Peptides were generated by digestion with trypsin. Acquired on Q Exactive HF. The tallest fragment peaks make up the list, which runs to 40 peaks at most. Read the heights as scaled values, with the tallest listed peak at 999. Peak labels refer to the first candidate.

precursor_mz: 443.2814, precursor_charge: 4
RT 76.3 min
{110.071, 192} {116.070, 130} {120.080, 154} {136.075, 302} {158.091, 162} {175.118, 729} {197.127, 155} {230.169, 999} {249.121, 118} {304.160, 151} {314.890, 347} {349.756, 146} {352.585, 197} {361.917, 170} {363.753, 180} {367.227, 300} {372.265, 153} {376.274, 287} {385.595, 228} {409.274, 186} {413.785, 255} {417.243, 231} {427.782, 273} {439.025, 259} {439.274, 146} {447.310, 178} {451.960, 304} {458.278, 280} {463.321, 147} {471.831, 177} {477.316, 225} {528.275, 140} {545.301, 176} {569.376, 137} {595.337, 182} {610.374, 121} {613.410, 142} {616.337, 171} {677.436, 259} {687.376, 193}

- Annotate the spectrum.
  y(1)-NH3+ (158.091) | y(1)+ (175.118) | intact tag (230.169) | y(2)+ (304.160) | b(5)+++ (361.917) | b(2)-NH3++ (363.753) | b(2)++ (372.265) | b(6)+++ (385.595) | b(7)+++ (409.274) | y(3)+ (417.243) | b(3)-NH3++ (427.782) | p-NH3++++ (439.025) | p-NH3++++ isotope (439.274) | b(8)+++ (451.960) | b(4)-NH3++ (477.316) | y(4)-NH3+ (528.275) | y(4)+ (545.301) | b(6)-NH3++ (569.376) | b(7)++ (613.410) | y(5)+ (616.337) | b(8)++ (677.436) | y(6)+ (687.376)

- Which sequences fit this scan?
  1. (tmt)-RK(tmt)QVLAAQLER (confidence 0.99)